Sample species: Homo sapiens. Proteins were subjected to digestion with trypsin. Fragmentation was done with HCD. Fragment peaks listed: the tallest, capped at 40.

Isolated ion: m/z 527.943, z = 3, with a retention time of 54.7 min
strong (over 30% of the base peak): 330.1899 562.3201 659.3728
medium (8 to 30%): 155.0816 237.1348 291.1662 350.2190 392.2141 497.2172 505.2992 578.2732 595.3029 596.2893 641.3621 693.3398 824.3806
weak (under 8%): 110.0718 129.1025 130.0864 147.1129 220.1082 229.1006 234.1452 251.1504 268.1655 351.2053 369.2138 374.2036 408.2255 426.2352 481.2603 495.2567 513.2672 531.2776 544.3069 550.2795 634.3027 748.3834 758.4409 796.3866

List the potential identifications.
VHLMN(+0.98)PMVPGLTGSK [near certain, 99%]

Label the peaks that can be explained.
  110.0718 imm. H
  129.1025 y1-18
  130.0864 y1-17
  147.1129 y1
  155.0816 internal-PG
  229.1006 internal-PM
  234.1452 y2
  237.1348 b2
  251.1504 internal-HL
  268.1655 internal-PGL
  291.1662 y3
  330.1899 y7^2
  350.2190 b3
  369.2138 internal-PGLT
  374.2036 y4-18
  392.2141 y4
  426.2352 internal-PGLTG
  481.2603 b4
  497.2172 internal-HLMN(+0.98)
  505.2992 y5
  513.2672 internal-PGLTGS
  544.3069 y6-18
  562.3201 y6
  578.2732 b5-18
  596.2893 b5
  641.3621 y7-18
  659.3728 y7
  693.3398 b6
  758.4409 y8
  796.3866 a7
  824.3806 b7